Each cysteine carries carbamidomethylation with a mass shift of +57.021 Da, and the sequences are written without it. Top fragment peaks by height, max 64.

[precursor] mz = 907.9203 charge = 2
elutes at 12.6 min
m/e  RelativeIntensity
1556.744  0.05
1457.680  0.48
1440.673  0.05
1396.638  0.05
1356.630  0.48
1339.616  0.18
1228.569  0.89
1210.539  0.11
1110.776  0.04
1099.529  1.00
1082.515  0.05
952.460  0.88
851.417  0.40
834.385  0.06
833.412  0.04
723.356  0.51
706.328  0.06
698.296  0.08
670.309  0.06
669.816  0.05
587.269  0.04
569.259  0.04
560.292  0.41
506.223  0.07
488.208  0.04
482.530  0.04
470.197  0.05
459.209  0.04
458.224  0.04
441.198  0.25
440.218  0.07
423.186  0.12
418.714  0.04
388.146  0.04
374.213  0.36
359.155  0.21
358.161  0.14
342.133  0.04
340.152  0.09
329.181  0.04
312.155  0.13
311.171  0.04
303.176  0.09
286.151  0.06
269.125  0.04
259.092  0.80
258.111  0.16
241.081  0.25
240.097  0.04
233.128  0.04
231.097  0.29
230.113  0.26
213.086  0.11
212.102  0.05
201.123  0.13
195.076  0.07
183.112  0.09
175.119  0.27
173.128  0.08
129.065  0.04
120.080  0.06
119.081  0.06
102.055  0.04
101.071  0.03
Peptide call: EEVTQEFTQYWAQR - 99%
Modified residues: none
Cleavages seen: 12 of 13
Neutral mass: 1813.826 Da
Peak identities:
1099.529  y8+
1228.569  y9+
952.460  y7+
259.092  b2+
723.356  y5+
1457.680  y11+
1356.630  y10+
560.292  y4+
851.417  y6+
374.213  y3+
231.097  a2+
175.119  y1+
230.113  int(TQ)
441.198  b4-H2O+
241.081  b2-H2O+
359.155  int(TQE)
358.161  b3+
201.123  int(VT)
340.152  b3-H2O+
303.176  y2+
183.112  int(VT-H2O)
698.296  b6-H2O+
173.128  int(VT-CO)
506.223  int(TQEF)
286.151  y2-NH3+
706.328  y5-NH3+
120.080  imm F
834.385  y6-NH3+
670.309  y10-NH3++
669.816  y10-H2O++
1556.744  y12+
212.102  int(TQ-H2O)
569.259  b5-H2O+
458.224  int(EVTQ)
311.171  int(VTQ-H2O)
102.055  a1+
329.181  int(VTQ)
587.269  b5+
459.209  b4+
101.071  imm Q

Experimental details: Deep-scale proteomes of cell line models used in SARS-CoV-2 research (Calu-3, Caco-2, ACE2-transfected A549, Vero E6) and proteome changes upon viral infection of Vero E6 cells, reanalysed here. Enzymatic digestion was performed using trypsin. Spectra from Orbitrap Fusion Lumos.